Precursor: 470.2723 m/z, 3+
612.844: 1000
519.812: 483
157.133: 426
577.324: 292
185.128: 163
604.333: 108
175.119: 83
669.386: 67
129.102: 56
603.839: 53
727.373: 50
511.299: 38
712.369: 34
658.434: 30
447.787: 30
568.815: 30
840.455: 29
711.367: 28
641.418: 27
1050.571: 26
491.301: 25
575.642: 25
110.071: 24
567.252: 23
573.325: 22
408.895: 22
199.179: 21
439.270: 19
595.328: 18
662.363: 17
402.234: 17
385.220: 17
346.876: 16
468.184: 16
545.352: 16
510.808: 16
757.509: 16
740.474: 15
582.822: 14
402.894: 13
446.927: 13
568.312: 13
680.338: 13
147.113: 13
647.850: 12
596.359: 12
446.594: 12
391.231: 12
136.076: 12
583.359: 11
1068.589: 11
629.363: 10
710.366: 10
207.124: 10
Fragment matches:
- y1+, 175.119
- y4+, 545.352
- y5+, 658.434
- y6+, 757.509
- y7++, 447.787
- y8++, 491.301
- y9++, 519.812
- y10++, 577.324
- y10+++, 385.220
- y11++, 612.844
- y11+++, 408.895
- y12++, 669.386
- y12+++, 446.594
- b2+, 185.128
- y6-NH3+, 740.474
- y7-NH3++, 439.270
- y9-H2O++, 510.808
- y9-NH3++, 511.299
- y10-NH3++, 568.815
- y11-H2O++, 603.839
- y11-NH3++, 604.333
- a2+, 157.133
- Imm-H, 110.071
- y12+++ 13C, 446.927
Candidate: ALADGSHVITIRR, 0.99
PTMs: none
Calculated monoisotopic mass: 1407.7946 Da
Precursor error: +0.3 ppm
Share of listed intensity explained: 83%
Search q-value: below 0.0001
From protein: Alpha-2-macroglobulin domain protein (Amuc_1565, B2ULJ9)
Species: Akkermansia muciniphila
Residues the ladder does not order: T10-R12

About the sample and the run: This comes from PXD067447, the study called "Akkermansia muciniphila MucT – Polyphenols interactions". This sample is of Akkermansia muciniphila ATCC BAA-835 origin. The sample: strain: MucT (ATCC BAA-835); material: cells; medium: basal medium; treatment: vehicle control; time: 21 h. The enzyme used for digestion was trypsin. Acquisition details: instrument Orbitrap Exploris 480, fragmentation HCD.